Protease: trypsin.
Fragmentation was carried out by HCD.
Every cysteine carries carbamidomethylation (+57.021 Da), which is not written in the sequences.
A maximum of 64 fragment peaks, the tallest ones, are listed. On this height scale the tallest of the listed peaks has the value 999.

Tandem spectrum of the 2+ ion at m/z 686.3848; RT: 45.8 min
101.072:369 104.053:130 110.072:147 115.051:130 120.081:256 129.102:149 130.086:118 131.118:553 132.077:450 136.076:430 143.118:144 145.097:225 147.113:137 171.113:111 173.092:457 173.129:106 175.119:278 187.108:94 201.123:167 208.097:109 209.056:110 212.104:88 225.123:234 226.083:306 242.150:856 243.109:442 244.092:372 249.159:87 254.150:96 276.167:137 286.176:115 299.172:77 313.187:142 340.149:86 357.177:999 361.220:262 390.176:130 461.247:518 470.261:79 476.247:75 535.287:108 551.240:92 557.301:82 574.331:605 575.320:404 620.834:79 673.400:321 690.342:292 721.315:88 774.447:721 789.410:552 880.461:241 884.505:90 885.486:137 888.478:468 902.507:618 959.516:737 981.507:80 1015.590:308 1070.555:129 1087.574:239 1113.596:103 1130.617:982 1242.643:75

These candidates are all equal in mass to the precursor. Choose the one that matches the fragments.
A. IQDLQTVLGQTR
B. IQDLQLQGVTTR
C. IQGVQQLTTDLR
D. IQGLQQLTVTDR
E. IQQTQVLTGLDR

The peptide is IQDLQTVLGQTR (A). Match counts for b and y ions: 12 for A, 9 for B, 4 for C, 4 for D and 3 for E.

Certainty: high
Marked peaks: 101.072 imm. Q; 143.118 internal LG-CO; 171.113 internal LG; 173.129 internal TV-CO; 175.119 y1; 201.123 internal TV; 225.123 b2-NH3; 242.150 b2; 244.092 internal QD; 276.167 y2; 299.172 internal LGQ; 340.149 b3-NH3; 357.177 b3; 461.247 y4; 470.261 b4; 557.301 y5-NH3; 574.331 y5; 620.834 y11-H2O^2; 673.400 y6; 774.447 y7; 885.486 y8-NH3; 902.507 y8; 1015.590 y9; 1113.596 y10-NH3; 1130.617 y10